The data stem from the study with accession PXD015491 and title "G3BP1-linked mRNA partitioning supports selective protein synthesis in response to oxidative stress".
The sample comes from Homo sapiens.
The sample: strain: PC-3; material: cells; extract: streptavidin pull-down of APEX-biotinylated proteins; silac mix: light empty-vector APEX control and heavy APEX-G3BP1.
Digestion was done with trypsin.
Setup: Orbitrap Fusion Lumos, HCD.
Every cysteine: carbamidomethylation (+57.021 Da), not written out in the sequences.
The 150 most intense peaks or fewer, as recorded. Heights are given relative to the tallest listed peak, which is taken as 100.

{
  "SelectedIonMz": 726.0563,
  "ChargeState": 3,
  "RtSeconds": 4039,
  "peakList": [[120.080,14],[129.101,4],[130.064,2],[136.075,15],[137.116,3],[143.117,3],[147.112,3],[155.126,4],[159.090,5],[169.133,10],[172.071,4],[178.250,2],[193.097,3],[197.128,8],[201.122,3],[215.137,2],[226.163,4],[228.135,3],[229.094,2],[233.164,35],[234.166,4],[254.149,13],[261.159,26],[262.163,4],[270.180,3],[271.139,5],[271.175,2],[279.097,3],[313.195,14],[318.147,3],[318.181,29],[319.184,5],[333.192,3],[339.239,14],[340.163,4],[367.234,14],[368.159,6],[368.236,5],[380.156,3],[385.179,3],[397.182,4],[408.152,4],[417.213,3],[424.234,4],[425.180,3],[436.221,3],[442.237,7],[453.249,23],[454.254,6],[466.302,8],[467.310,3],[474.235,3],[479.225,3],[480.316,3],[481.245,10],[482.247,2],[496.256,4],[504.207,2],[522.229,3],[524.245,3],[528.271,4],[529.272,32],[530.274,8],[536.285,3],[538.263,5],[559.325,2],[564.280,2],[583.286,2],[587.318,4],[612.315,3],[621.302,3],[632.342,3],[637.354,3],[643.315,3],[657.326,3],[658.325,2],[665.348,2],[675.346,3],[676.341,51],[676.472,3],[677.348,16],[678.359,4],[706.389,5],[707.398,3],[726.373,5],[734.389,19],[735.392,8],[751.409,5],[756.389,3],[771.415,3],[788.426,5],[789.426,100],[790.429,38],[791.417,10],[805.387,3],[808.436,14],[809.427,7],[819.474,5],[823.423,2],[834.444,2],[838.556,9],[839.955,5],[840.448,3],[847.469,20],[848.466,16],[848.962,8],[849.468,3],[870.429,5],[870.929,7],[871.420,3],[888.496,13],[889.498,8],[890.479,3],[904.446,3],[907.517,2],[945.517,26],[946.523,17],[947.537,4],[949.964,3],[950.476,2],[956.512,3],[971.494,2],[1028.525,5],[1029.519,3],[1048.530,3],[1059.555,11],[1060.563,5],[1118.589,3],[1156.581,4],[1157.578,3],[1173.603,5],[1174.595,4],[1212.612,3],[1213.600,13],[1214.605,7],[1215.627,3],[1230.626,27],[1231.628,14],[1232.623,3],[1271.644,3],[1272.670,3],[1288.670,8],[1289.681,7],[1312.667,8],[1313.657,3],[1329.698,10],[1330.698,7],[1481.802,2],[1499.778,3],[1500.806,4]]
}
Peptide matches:
1. IFGYPVGIVGNNGVLFSESAK[Label:13C(6)15N(2)] - very strong
Mods: a heavy SILAC label on K21
Chemical formula: C95[13C]6H154N22[15N]2O29
Precursor error: +0.7 ppm
Intensity explained: 75%
Cleavages seen: 18 of 20
Taxon: Homo sapiens
Order not shown by the fragments: I1-F2, P5-V6
Peak assignments: y7 at 789.426 | y6 at 676.341 | y7 iso1 at 790.429 | a2 at 233.164 | y5 at 529.272 | b3 at 318.181 | y12 at 1230.626 | b2 at 261.159 | y9 at 945.517 | a4 at 453.249 | b8 at 847.469 | b7 at 734.389 | y9 iso1 at 946.523 | y6 iso1 at 677.348 | b8 iso1 at 848.466 | imm. Y at 136.075 | y12 iso1 at 1231.628 | y3 at 313.195 | int PVGI at 367.234 | imm. F at 120.080 | y8 at 888.496 | int PVG at 254.149 | y12-NH3 at 1213.600 | y10 at 1059.555 | y13 at 1329.698 | y16-NH3++ at 791.417 | b4 at 481.245 | int PV-CO at 169.133 | b13 at 1288.670 | b7 iso1 at 735.392 | int PVGIV at 466.302 | int PV at 197.128 | y13-NH3 at 1312.667 | y8 iso1 at 889.498 | y5 iso1 at 530.274 | y4 at 442.237 | y13 iso1 at 1330.698 | b13 iso1 at 1289.681 | y12-NH3 iso1 at 1214.605 | int FGY at 368.159 | a4 iso1 at 454.254 | y11 at 1173.603 | int VGN at 271.139 | a7 at 706.389 | int PVGI iso1 at 368.236 | a8 at 819.474 | b3 iso1 at 319.184 | y17-NH3++ at 839.955 | y10 iso1 at 1060.563 | y1 at 155.126 | a2 iso1 at 234.166 | b2 iso1 at 262.163 | y11-NH3 at 1156.581 | b15 at 1500.806 | y2 at 226.163 | int GN at 172.071 | y4-H2O at 424.234 | y12 iso2 at 1232.623 | b8 iso2 at 849.468 | y12-H2O at 1212.612 | b13-NH3 at 1271.644 | y7-H2O at 771.415 | int PVGIV iso1 at 467.310 | int GYPV at 417.213 | int GYP at 318.147 | y1-H2O at 137.116 | y11-NH3 iso1 at 1157.578 | a7 iso1 at 707.398 | int VGI at 270.180 | y15 at 1499.778 | int NN at 229.094 | b4 iso1 at 482.247 | y15-H2O at 1481.802 | y13++ at 665.348